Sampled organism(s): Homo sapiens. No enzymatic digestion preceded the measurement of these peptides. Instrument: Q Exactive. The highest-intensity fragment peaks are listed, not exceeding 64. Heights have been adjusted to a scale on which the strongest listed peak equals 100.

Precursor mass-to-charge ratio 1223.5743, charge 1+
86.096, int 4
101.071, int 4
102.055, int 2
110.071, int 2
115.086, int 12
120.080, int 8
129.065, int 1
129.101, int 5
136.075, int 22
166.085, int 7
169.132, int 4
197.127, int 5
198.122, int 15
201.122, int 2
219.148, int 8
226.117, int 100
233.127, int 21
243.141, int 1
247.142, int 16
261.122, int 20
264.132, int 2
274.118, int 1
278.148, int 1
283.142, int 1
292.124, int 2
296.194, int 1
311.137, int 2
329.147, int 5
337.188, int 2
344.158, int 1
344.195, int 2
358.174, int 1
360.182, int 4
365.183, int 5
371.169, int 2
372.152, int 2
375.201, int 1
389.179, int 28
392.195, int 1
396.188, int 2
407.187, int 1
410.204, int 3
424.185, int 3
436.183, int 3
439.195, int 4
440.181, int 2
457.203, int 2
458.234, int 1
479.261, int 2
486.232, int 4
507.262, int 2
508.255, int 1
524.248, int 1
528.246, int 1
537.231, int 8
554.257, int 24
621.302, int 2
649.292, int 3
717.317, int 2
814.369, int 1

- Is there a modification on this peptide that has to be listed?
  No.

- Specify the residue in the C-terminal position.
  Phenylalanine (F).

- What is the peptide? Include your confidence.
  #1 VFYPYPQYF (0.99)

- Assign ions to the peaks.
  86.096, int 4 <unknown>
101.071, int 4 <imm(Q)>
102.055, int 2 <unknown>
110.071, int 2 <unknown>
115.086, int 12 <unknown>
120.080, int 8 <imm(F)>
129.065, int 1 <unknown>
129.101, int 5 <unknown>
136.075, int 22 <imm(Y)>
166.085, int 7 <y1>
169.132, int 4 <unknown>
197.127, int 5 <unknown>
198.122, int 15 <unknown>
201.122, int 2 <unknown>
219.148, int 8 <a2>
226.117, int 100 <unknown>
233.127, int 21 <unknown>
243.141, int 1 <unknown>
247.142, int 16 <b2>
261.122, int 20 <unknown>
264.132, int 2 <unknown>
274.118, int 1 <unknown>
278.148, int 1 <unknown>
283.142, int 1 <unknown>
292.124, int 2 <unknown>
296.194, int 1 <unknown>
311.137, int 2 <y2-H2O>
329.147, int 5 <y2>
337.188, int 2 <unknown>
344.158, int 1 <unknown>
344.195, int 2 <unknown>
358.174, int 1 <internal-PYP>
360.182, int 4 <unknown>
365.183, int 5 <unknown>
371.169, int 2 <unknown>
372.152, int 2 <unknown>
375.201, int 1 <unknown>
389.179, int 28 <internal-YPQ>
392.195, int 1 <unknown>
396.188, int 2 <unknown>
407.187, int 1 <unknown>
410.204, int 3 <b3>
424.185, int 3 <internal-YPY>
436.183, int 3 <unknown>
439.195, int 4 <y3-H2O>
440.181, int 2 <unknown>
457.203, int 2 <y3>
458.234, int 1 <unknown>
479.261, int 2 <a4>
486.232, int 4 <internal-PYPQ>
507.262, int 2 <b4>
508.255, int 1 <unknown>
524.248, int 1 <unknown>
528.246, int 1 <unknown>
537.231, int 8 <y4-NH3>
554.257, int 24 <y4>
621.302, int 2 <unknown>
649.292, int 3 <internal-PYPQY>
717.317, int 2 <y5>
814.369, int 1 <y6>

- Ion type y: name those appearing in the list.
  y1, y2, y3, y4, y5 and y6.

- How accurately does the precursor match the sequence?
  Expected m/z 1223.5772; deviation -2.3 ppm.

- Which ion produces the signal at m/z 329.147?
  The peak at m/z 329.147 is the ion y2, which here means the last 2 residues (YF), charge 1+.

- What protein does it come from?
  Inactive hydroxysteroid dehydrogenase-like protein 1 (HSDL1, Q3SXM5), residues 154 to 162.